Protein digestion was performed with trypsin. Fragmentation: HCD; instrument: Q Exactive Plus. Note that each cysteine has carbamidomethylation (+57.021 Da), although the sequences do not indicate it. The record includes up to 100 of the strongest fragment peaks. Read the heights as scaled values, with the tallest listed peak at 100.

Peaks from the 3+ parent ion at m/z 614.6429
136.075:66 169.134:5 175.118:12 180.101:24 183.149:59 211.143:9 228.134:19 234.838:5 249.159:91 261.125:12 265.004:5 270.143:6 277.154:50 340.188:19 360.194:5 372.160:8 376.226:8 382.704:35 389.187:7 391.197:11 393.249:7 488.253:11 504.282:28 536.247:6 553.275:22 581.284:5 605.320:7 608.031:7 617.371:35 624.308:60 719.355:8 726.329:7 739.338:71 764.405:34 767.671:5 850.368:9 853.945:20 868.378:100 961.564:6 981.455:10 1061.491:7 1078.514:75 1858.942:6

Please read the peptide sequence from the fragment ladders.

Precursor m/z 614.6429 at 3+ works out to 1840.907 Da neutral mass.

y ions in order from the C-terminus, measured from water plus a proton (19.018):
y1 175.118: +156.100 = R
y ion 553.275: +378.157 = a gap that this step does not resolve
y ion 624.308: +71.033 = A
y ion 739.338: +115.030 = D
y ion 868.378: +129.040 = E
y ion 981.455: +113.077 = L/I
y ion 1078.514: +97.059 = P
Step from the final y ion to the whole peptide (MH+): 763.40 = a gap that this step does not resolve

b series from the N-terminal end, starting value H+ (1.007):
b2 277.154: +276.147 = perhaps L/I + Y (order unknown)
b3 376.226: +99.072 = V
b4 504.282: +128.056 = Q
b5 617.371: +113.089 = L/I
b6 764.405: +147.034 = M(+15.99)

From these steps alone: [gap 276.147]VQLM[+15.9949]PLEDA[gap 378.157]R. L = Leu or Ile.

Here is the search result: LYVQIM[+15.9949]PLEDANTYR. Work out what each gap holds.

276.147 = LY (calculated 276.147)
378.157 = NTY (calculated 378.154)
The peptide's calculated mass is 1840.903 Da.

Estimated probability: 99%
Matched peaks: 175.118 (y1 +R), 553.275 (y4 +NTY), 624.308 (y5 +A), 739.338 (y6 +D), 868.378 (y7 +E), 981.455 (y8 +L), 1078.514 (y9 +P), 277.154 (b2 +LY), 376.226 (b3 +V), 504.282 (b4 +Q), 617.371 (b5 +I), 764.405 (b6 +M[+15.9949]), 536.247 (y4-17), 850.368 (y7-18), 1061.491 (y9-17), 249.159 (a2), 183.149 (PL-28 internal), 211.143 (PL internal), 228.134 (VQ internal), 261.125 (IM[+15.9949] internal), 340.188 (PLE internal), 389.187 (QIM[+15.9949] internal), 391.197 (YVQ internal), 488.253 (VQIM[+15.9949] internal), 136.075 (Imm-Y)